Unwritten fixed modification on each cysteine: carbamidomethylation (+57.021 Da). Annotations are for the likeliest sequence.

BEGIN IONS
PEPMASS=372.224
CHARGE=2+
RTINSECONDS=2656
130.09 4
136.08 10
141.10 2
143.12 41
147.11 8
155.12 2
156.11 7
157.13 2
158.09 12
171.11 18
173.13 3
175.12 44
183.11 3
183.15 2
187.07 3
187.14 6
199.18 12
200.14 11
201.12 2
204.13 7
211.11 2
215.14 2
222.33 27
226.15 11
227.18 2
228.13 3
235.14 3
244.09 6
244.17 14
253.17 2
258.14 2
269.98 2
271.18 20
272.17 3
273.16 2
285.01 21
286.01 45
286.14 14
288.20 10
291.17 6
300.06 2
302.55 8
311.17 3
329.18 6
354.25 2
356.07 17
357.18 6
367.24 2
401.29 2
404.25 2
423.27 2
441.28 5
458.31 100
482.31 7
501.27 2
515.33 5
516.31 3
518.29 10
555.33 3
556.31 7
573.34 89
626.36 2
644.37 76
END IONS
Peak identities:
mz,ion
143.12,a(2)
158.09,y(1)-NH3
171.11,b(2)
175.12,y(1)
187.07,int AD
199.18,int LL-CO
227.18,int LL
244.09,int ADG
258.14,a(3)
271.18,y(2)-NH3
286.14,b(3)
288.20,y(2)
357.18,int ADGL
401.29,y(3)
441.28,y(4)-NH3
458.31,y(4)
555.33,y(5)-H2O
556.31,y(5)-NH3
573.34,y(5)
626.36,y(6)-H2O
644.37,y(6)
Candidate: VADGLLR
Assignment confidence: almost certain, 99%
Modified residues: none
Calculated monoisotopic mass: 742.4337 Da
Intensity explained: 63%
Cleavages seen: 6 of 6
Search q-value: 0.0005
Protein match: 3-dehydroquinate synthase, chloroplastic (KK1_012908, A0A151THT1)
Protein positions: 525-531
Protein's organism: Cajanus cajan
Precursor neutral mass: 742.433 Da
Order not shown by the fragments: none

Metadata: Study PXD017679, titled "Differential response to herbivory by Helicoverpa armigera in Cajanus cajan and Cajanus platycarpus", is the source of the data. Sample species: Cajanus cajan. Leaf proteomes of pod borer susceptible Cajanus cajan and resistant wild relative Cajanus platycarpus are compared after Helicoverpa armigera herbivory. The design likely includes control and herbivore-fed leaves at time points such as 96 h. Proteins were digested with trypsin. The experiment used Q Exactive HF as its mass spectrometer.